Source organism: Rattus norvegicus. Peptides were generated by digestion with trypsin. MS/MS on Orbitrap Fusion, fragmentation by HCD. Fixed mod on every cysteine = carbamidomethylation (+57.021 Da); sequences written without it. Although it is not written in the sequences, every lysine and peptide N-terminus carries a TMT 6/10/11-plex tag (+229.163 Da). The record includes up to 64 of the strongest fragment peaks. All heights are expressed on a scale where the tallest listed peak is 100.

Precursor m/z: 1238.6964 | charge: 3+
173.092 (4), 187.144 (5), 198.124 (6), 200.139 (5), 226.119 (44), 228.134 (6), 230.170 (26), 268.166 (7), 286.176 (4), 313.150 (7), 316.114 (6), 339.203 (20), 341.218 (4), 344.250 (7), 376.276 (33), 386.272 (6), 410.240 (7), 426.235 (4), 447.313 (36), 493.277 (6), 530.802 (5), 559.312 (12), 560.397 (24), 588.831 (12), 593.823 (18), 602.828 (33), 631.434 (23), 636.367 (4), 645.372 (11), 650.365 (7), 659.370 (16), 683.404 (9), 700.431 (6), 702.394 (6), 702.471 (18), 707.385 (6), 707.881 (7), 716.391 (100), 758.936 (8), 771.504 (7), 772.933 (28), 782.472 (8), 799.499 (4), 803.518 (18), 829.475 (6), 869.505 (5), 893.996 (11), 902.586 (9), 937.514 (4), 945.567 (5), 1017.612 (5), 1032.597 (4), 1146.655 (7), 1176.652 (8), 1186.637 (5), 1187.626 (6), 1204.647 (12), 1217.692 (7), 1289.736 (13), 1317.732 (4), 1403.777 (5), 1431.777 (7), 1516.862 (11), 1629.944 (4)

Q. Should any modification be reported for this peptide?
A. No, there is none to report.

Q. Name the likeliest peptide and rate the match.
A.
- RLSNVSSSGSINLLESPQLATLAEDVTAALAK [0.99]

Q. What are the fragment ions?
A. y1 at 376.276 | y2 at 447.313 | y3 at 560.397 | y4 at 631.434 | y5 at 702.471 | y6 at 803.518 | y7 at 902.586 | y8 at 1017.612 | y9 at 1146.655 | y10 at 1217.692 | b1 at 386.272 | b4 at 700.431 | b5 at 799.499 | b8(2+) at 530.802 | b9(2+) at 559.312 | b10 at 1204.647 | b10(2+) at 602.828 | b11 at 1317.732 | b11(2+) at 659.370 | b12 at 1431.777 | b12(2+) at 716.391 | b13(2+) at 772.933 | b14(2+) at 829.475 | b15(2+) at 893.996 | b16(2+) at 937.514 | b4-17 at 683.404 | b5-17 at 782.472 | b6-17 at 869.505 | b10-18 at 1186.637 | b10-17 at 1187.626 | b10-18(2+) at 593.823 | b11-18(2+) at 650.365 | b12-18(2+) at 707.385 | b12-17(2+) at 707.881 | a5 at 771.504 | a10 at 1176.652 | a11 at 1289.736 | a12 at 1403.777 | internal AT at 173.092 | internal PQ-28 at 198.124 | internal IN-28 at 200.139 | internal PQ at 226.119 | internal IN at 228.134 | internal LAT-18 at 268.166 | internal LAT at 286.176 | internal SPQ at 313.150 | internal AED at 316.114 | internal PQL at 339.203 | internal INL at 341.218 | internal PQLA at 410.240 | internal SPQL at 426.235 | whole tag at 230.170

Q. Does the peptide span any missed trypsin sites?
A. Yes; the enzyme missed 1, after R1.

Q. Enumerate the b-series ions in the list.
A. b1, b4, b5, b8, b9, b10, b11, b12, b13, b14, b15 and b16.

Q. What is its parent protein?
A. Microtubule-associated protein 2 (Map2, P15146), residues 1827 to 1858.

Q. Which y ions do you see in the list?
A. y1, y2, y3, y4, y5, y6, y7, y8, y9 and y10.